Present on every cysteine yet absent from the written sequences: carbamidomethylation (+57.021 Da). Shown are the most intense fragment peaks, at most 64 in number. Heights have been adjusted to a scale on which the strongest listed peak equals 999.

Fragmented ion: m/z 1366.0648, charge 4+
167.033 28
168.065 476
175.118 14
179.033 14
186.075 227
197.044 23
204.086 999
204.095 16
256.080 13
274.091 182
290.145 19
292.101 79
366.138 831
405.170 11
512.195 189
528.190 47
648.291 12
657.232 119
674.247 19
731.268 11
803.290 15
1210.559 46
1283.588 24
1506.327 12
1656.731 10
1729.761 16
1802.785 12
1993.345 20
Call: not identified
Precursor neutral mass: 5460.230 Da

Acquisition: Proteolytic enzyme: trypsin. MS2 fragmentation method: HCD.